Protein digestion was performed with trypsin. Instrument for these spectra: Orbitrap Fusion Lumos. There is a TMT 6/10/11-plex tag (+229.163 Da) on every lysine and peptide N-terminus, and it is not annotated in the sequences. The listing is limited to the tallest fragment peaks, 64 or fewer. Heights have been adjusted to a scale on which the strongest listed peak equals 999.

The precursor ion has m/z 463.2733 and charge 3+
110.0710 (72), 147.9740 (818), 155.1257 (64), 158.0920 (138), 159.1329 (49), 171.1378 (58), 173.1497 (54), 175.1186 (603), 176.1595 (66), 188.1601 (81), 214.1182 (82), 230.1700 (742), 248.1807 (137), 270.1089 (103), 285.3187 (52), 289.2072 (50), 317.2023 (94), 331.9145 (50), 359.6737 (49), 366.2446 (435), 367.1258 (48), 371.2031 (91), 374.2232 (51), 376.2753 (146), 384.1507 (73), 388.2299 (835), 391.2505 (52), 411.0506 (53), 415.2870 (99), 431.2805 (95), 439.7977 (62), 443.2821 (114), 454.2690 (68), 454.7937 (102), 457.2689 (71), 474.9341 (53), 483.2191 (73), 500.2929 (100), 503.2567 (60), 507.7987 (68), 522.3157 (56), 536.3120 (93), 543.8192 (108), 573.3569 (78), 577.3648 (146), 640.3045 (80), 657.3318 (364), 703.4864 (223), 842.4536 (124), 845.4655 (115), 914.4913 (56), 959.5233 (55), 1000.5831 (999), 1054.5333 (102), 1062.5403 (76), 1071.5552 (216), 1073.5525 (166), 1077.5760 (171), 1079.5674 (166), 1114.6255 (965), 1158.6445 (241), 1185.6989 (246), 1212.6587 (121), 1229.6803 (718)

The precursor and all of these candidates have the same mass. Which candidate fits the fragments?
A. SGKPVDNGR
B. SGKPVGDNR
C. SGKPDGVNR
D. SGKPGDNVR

D fits best.

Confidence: secure, 99%
Ion assignments: 158.0920 y1-NH3, 175.1186 y1, 214.1182 int NV, 230.1700 intact tag, 270.1089 int PGD, 289.2072 a1, 317.2023 b1, 366.2446 b3^2, 371.2031 y3-NH3, 374.2232 b2, 384.1507 int PGDN, 388.2299 y3, 415.2870 int GK, 443.2821 b5^2, 457.2689 precursor-H2O^3, 483.2191 int PGDNV, 503.2567 y4, 507.7987 y7^2, 536.3120 y8^2, 640.3045 y6-NH3, 657.3318 y6, 703.4864 a3, 1000.5831 b6, 1114.6255 b7